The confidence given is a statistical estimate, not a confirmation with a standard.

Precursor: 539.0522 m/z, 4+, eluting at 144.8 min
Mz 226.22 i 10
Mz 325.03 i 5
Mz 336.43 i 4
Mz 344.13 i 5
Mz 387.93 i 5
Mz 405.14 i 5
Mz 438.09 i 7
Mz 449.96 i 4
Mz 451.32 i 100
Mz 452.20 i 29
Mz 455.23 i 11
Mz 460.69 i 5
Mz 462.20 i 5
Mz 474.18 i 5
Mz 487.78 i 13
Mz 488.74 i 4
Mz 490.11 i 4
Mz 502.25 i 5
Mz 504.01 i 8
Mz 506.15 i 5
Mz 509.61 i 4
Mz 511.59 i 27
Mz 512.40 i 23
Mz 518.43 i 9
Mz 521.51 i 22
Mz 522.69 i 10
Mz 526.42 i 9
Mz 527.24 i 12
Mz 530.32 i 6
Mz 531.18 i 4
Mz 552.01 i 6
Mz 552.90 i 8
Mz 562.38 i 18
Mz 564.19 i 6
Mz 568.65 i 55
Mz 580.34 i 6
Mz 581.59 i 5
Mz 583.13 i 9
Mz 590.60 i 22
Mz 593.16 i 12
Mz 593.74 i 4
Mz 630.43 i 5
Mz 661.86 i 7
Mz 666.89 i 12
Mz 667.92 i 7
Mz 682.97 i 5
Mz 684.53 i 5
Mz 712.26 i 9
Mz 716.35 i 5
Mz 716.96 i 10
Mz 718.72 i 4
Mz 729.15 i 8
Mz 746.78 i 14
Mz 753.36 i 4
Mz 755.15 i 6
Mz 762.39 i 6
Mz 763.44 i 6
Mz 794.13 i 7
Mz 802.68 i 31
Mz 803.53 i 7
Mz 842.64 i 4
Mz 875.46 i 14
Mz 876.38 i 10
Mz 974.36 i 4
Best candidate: LGFSEVELVQMVVDGVK(tmtpro), probability 90%
Modified residues: a TMTpro tag on K17
Elemental formula: C91[13C]7H162N20[15N]2O29S
Mass error: +1.0 ppm
Share of listed intensity explained: 37%
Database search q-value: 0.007
From protein: Creatine kinase B-type (Ckb, Q04447)
Position in protein: 342-358
Taxon: Mus musculus
Neutral mass: 2152.180 Da
Annotation: 451.32 = y1, 226.22 = y1²⁺, 526.42 = y7²⁺, 590.60 = y8²⁺, 405.14 = b4, 762.39 = b7, 875.46 = b8, 487.78 = b9²⁺, 666.89 = b12²⁺, 802.68 = b15²⁺, 452.20 = y1 M+1, 876.38 = b8 M+1

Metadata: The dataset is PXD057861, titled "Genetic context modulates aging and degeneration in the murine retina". Sampled organism(s): Mus musculus. Sample conditions: material: retina; mixed conditions: nine mouse strains at 4, 12 and 18 months, both sexes, plus pooled carrier channel. Digested with trypsin. Tandem mass spectra were obtained on Orbitrap Eclipse by means of CID fragmentation. Fragment masses are of low resolution, good to about 0.5 m/z.